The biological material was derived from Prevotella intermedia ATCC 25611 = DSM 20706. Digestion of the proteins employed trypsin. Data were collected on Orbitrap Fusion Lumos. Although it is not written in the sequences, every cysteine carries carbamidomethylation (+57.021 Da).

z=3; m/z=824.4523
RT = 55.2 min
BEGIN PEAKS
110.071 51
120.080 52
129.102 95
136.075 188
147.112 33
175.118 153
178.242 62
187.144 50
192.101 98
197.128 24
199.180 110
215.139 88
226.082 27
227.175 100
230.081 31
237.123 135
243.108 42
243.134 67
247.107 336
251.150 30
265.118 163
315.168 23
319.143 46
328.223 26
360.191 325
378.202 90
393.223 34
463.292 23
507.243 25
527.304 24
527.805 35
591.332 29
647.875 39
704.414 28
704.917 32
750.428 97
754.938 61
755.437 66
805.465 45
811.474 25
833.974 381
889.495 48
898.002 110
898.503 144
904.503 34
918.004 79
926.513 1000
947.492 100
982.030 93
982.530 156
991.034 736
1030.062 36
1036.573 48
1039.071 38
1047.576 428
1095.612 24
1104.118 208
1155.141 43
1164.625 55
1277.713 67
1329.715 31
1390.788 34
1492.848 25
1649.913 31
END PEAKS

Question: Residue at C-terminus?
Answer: Residue: arginine (R).

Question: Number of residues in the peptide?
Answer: 21 amino acid residues.

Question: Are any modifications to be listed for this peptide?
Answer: Modifications to report: none.

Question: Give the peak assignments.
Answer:
120.080 Imm-F
136.075 Imm-Y
175.118 y1
187.144 int TL-CO
197.128 int TL-H2O
199.180 int LL-CO
215.139 int TL
227.175 int LL
237.123 a2
243.108 int GQG
243.134 int LE
247.107 b2-H2O
265.118 b2
328.223 int TLL
360.191 b3-H2O
378.202 b3
393.223 y3
527.304 y8++
591.332 y9++
647.875 y10++
704.414 y11++
704.917 y11++ M+1
750.428 y6
754.938 y12++
755.437 y12++ M+1
805.465 y13++
833.974 y14++
889.495 y7-NH3
898.002 y15++
898.503 y15++ M+1
918.004 y16-NH3++
926.513 y16++
982.030 y17-H2O++
982.530 y17-NH3++
991.034 y17++
1036.573 y8-NH3
1039.071 y18-NH3++
1047.576 y18++
1095.612 y19-NH3++
1104.118 y19++
1164.625 y9-NH3
1277.713 y10-NH3
1390.788 y11-NH3
1649.913 y14-NH3

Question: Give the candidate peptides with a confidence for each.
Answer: YTLLEGQGTTLLQFRPFLAFR
Estimated confidence: 0.99
Not ruled out: none close

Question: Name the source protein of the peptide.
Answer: 4-alpha-glucanotransferase (CTI18_09180, A0A2G8IDR8), residues 134 to 154 (shared; other genes: 11).

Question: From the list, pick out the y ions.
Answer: y1, y3, y6, y8, y9, y10, y11, y12, y13, y14, y15, y16, y17, y18 and y19.

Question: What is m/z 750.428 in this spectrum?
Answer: Peak at m/z 750.428, assigned y6: the last 6 residues (PFLAFR), charge 1+.

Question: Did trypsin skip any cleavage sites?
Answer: None were missed.